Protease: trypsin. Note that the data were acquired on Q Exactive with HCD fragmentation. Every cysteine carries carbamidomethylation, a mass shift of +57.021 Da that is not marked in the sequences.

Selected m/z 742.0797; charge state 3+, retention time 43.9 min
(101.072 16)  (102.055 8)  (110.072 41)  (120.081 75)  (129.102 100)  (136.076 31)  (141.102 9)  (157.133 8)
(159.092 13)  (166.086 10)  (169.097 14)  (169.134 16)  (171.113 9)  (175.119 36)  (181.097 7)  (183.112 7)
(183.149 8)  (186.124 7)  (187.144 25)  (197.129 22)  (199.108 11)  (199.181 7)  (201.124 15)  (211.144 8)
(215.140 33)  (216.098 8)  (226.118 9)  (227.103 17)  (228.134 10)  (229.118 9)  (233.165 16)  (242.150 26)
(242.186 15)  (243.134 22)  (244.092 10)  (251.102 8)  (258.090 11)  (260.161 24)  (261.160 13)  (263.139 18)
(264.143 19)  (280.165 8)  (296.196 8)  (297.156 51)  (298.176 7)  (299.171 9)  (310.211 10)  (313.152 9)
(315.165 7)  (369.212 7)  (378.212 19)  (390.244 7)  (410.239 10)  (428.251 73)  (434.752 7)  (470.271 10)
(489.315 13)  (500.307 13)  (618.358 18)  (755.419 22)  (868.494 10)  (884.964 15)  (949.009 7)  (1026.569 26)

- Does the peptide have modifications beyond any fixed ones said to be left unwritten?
  No modification to report.

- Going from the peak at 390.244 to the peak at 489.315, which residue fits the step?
  The spacing comes out at 99.071. That corresponds to valine (V), residue mass 99.068.

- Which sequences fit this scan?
  LTLKNEESGLISALHEVSKR
How sure: 99%

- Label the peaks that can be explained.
  imm(E) = 102.055; imm(H) = 110.072; y1 = 175.119; a2 = 187.144; b2-H2O = 197.129; b2 = 215.140; b3-H2O = 310.211; y6-H2O^2+ = 369.212; y6^2+ = 378.212; y3 = 390.244; y7^2+ = 434.752; y8^2+ = 470.271; y4 = 489.315; y5 = 618.358; y6 = 755.419; y7 = 868.494; y16^2+ = 884.964; y17^2+ = 949.009; y9 = 1026.569

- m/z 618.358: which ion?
  The peak at m/z 618.358 is y5: the last 5 residues (EVSKR), charge 1+.

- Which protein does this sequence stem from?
  Receptor protein-tyrosine kinase (A0A1I8GUD0), residues 1193 to 1212; the same sequence is also encoded elsewhere (other genes: 3).